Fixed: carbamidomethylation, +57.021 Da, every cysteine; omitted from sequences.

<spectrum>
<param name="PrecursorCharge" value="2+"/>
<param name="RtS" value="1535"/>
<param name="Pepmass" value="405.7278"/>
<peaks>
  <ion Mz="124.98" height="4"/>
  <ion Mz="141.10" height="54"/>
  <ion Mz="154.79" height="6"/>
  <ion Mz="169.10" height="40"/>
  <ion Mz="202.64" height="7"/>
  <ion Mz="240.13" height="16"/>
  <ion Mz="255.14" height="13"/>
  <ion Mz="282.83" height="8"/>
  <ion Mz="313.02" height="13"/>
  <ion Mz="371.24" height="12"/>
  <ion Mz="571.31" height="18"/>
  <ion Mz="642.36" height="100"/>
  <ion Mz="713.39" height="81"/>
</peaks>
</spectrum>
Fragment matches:
mz,ion
371.24,y3 +VPR
571.31,y5 +AE
642.36,y6 +A
713.39,y7 +A
169.10,b2 +PA
240.13,b3 +A
255.14,y2-17
141.10,a2
Best candidate: PAAAEVPR (98%)
Modifications: none; Error: +1.8 ppm; Intensity explained: 90%; Bonds covered: 4 of 7; Precursor neutral mass: 809.441 Da; Order taken from the database: A4-E5, V6-R8

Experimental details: In terms of species, the sample is from Homo sapiens. Fragmented by HCD.